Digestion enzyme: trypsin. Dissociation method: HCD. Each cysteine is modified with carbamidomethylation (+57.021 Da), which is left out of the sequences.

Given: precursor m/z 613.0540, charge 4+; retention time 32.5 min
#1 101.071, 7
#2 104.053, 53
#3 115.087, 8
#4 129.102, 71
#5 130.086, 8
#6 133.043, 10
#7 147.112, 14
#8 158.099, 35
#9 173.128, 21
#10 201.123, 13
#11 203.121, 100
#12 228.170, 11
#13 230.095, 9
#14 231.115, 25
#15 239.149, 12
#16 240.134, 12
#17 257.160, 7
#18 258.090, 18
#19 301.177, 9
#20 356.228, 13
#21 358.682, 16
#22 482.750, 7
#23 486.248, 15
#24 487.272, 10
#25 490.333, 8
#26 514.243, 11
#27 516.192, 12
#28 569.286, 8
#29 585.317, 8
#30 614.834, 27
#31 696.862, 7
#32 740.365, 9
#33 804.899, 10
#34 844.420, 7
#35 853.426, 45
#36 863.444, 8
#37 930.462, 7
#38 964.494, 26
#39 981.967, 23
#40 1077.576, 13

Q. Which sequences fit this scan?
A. MVKQPCPSESDIITEEDKSKK
Estimated confidence: very high
Alternatives: none

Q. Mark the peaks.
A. 101.071 [immonium Q], 104.053 [immonium M], 129.102 [y1-H2O], 130.086 [y1-NH3], 133.043 [immonium C(cam)], 147.112 [y1], 203.121 [a2], 228.170 [int. VK], 230.095 [int. PC-CO], 231.115 [b2], 257.160 [int. KQ], 258.090 [int. PC], 356.228 [int. VKQ], 482.750 [y8(2+)], 487.272 [b4], 490.333 [y4], 514.243 [int. KQPC], 516.192 [int. PSESD], 569.286 [y15(3+)], 696.862 [y12(2+)], 740.365 [y19(3+)], 804.899 [y14(2+)], 844.420 [y15-H2O(2+)], 853.426 [y15(2+)], 863.444 [y7], 964.494 [y8], 981.967 [y17(2+)], 1077.576 [y9]